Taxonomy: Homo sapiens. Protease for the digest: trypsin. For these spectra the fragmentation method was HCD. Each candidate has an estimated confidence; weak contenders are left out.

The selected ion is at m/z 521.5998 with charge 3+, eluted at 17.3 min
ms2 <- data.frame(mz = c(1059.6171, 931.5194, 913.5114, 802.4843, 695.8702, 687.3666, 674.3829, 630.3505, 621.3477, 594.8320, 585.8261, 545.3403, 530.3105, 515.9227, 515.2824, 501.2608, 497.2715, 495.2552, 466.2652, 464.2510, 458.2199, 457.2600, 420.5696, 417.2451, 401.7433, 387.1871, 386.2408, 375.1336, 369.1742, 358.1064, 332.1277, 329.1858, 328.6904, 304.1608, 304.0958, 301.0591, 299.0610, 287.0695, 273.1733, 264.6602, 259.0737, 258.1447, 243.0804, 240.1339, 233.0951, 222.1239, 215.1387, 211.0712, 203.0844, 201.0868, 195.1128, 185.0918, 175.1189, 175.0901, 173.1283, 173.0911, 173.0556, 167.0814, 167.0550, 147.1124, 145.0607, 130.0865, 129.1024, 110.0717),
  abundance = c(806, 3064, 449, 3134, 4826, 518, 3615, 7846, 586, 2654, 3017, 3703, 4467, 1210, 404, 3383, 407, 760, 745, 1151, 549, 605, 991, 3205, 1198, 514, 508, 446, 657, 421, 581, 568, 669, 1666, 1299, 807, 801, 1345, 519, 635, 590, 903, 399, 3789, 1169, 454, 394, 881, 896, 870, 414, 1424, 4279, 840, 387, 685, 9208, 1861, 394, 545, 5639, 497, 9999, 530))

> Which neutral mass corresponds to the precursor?
It comes to 1561.778 Da, via (m/z − 1.00728) × 3.

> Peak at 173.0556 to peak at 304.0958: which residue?
The spacing comes out at 131.0402. That corresponds to methionine (M), residue mass 131.0405.

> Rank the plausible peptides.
{"[+43.0058]-EMAEKEKEKIER": "99%"}

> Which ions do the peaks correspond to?
145.06 is a1, 173.06 is b1, 173.09 is int. AE-CO, 175.09 is int. MA-CO, 175.12 is y1, 201.09 is int. AE, 203.08 is int. MA, 240.13 is int. EK-H2O, 258.14 is int. EK, 264.66 is y4-NH3²⁺, 273.17 is y4²⁺, 304.10 is b2, 304.16 is y2, 328.69 is y5-H2O²⁺, 332.13 is int. MAE, 369.17 is int. EKE-H2O, 375.13 is b3, 386.24 is int. KEK, 387.19 is int. EKE, 401.74 is y6²⁺, 417.25 is y3, 420.57 is y10³⁺, 457.26 is y7-H2O²⁺, 464.25 is y11³⁺, 466.27 is y7²⁺, 515.28 is int. EKEK, 515.92 is prec-NH3³⁺, 530.31 is y8²⁺, 545.34 is y4, 585.83 is y9-H2O²⁺, 594.83 is y9²⁺, 621.35 is y10-H2O²⁺, 630.35 is y10²⁺, 674.38 is y5, 695.87 is y11²⁺, 802.48 is y6, 913.51 is y7-H2O, 931.52 is y7, 1059.62 is y8